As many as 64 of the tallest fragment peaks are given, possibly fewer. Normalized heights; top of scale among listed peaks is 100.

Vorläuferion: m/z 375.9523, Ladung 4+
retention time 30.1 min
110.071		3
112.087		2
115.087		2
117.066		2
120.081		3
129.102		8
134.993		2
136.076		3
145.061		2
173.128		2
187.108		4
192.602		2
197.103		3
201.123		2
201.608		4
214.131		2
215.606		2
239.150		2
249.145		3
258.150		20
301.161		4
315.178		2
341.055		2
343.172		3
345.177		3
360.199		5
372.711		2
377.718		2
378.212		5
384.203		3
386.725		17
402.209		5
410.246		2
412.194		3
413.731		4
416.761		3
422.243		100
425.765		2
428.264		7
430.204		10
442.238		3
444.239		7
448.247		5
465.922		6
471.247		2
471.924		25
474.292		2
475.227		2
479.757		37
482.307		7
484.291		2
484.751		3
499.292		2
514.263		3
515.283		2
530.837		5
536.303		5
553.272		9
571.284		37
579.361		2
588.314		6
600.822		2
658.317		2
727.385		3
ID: SGREIDVRIDRNA (prob. 0.50); alternatively SGREIDVRLDRNA (prob. 0.50)
Assignments for the first candidate: {"112.087": "R-NH3 immonium", "117.066": "a2", "145.061": "b2", "214.131": "int. GR", "215.606": "b4^2+", "301.161": "b3", "343.172": "y3-NH3", "360.199": "y3", "372.711": "y6^2+", "402.209": "a4", "412.194": "b4-H2O", "413.731": "y7-NH3^2+", "422.243": "y7^2+", "430.204": "b4", "448.247": "b8-H2O^2+", "471.247": "b12^3+", "471.924": "y12^3+", "475.227": "y4", "479.757": "y8^2+", "484.291": "int. IDVR", "514.263": "int. REID", "536.303": "y9^2+", "571.284": "y5-NH3", "588.314": "y5", "600.822": "y10^2+", "658.317": "b6", "727.385": "y6-NH3"}

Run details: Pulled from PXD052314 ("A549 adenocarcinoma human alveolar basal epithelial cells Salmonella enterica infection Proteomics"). The study covers Escherichia coli and Homo sapiens. Conditions of this sample: strain: A549; material: cells. Measurement was carried out with no protease digestion. Instrument = Orbitrap Exploris 480; fragmentation = HCD.